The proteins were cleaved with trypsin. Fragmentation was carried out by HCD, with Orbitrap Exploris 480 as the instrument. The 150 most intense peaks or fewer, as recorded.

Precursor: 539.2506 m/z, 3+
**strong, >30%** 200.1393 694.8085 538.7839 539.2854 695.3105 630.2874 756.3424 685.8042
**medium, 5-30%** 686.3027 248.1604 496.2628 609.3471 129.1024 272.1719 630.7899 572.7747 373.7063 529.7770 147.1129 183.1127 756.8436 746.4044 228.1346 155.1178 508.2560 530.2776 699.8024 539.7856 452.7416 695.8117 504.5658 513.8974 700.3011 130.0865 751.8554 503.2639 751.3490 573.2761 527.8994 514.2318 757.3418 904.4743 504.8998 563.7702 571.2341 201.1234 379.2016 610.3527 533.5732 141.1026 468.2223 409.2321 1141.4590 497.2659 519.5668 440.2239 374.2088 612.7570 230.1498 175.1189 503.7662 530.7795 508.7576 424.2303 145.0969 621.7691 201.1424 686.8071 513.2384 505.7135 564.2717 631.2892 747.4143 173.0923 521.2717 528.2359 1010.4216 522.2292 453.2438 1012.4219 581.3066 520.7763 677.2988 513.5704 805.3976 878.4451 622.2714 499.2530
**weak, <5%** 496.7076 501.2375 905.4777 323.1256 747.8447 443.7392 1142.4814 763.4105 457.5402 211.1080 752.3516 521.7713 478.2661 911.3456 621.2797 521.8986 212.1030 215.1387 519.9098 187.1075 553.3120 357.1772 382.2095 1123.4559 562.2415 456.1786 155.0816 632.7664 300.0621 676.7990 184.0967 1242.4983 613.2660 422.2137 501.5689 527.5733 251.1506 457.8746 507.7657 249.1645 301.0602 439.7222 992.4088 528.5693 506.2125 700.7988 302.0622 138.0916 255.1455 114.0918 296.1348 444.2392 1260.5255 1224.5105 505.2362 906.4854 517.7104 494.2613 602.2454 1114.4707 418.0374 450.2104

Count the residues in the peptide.
Length: 13 residues.

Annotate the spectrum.
mz,ion
129.1024,y1-H2O
130.0865,y1-NH3
147.1129,y1
200.1393,a2
201.1424,a2 isotope
211.1080,b2-NH3
228.1346,b2
230.1498,y2-H2O
248.1604,y2
249.1645,y2 isotope
357.1772,b3
379.2016,y3
382.2095,y6++
439.7222,y7++
478.2661,y4
496.7076,b8-NH3++
499.2530,y8-H2O++
501.2375,y12+++
501.5689,y12+++ isotope
508.2560,y8++
508.7576,y8++ isotope
533.5732,parent-NH3+++
563.7702,y9-H2O++
564.2717,y9-H2O++ isotope
572.7747,y9++
573.2761,y9++ isotope
621.2797,y10-H2O++
621.7691,y10-NH3++
622.2714,y10-NH3++ isotope
630.2874,y10++
630.7899,y10++ isotope
631.2892,y10++ 2nd isotope
685.8042,y11-H2O++
686.3027,y11-H2O++ isotope
686.8071,y11-H2O++ 2nd isotope
694.8085,y11++
695.3105,y11++ isotope
695.8117,y11++ 2nd isotope
751.3490,y12++
751.8554,y12++ isotope
752.3516,y12++ 2nd isotope
763.4105,y6
878.4451,y7
992.4088,b8-NH3

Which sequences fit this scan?
1. NLEDEHDREVMTK (prob. 0.99)